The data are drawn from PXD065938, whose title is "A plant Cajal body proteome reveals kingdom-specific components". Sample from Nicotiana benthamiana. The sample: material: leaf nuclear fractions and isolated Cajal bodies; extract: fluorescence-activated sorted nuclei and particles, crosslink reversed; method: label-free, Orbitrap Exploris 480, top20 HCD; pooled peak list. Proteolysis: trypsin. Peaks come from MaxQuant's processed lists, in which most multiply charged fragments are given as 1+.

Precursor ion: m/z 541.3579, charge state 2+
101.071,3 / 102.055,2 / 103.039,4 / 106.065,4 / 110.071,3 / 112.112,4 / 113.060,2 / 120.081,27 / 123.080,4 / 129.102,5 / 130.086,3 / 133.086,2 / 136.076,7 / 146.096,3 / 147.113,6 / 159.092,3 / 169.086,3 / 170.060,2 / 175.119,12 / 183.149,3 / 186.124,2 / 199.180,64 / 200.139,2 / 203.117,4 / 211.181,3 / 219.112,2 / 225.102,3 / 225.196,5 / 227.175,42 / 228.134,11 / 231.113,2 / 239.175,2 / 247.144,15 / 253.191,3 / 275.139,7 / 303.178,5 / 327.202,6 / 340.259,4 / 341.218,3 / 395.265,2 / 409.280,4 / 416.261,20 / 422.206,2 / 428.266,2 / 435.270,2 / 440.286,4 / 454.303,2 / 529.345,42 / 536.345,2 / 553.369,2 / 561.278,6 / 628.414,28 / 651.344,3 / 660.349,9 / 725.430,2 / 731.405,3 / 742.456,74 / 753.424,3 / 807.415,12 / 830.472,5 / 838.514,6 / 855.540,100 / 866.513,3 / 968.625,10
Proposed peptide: LLLNVLLQR [very high, 99%]
Modified residues: none
Error: -0.6 ppm
Share of listed intensity explained: 70%
Bonds covered: 8 of 8
Measured neutral mass: 1080.701 Da
Order taken from the database: none
What each peak is:
101.071  imm Q
175.119  y1
199.180  a2
200.139  LN-CO internal
227.175  b2
228.134  LN internal
303.178  y2
327.202  LNV internal
340.259  b3
341.218  LLN internal
416.261  y3
440.286  LLNV internal
454.303  b4
529.345  y4
536.345  b5-NH3
553.369  b5
628.414  y5
725.430  y6-NH3
742.456  y6
838.514  y7-NH3
855.540  y7
968.625  y8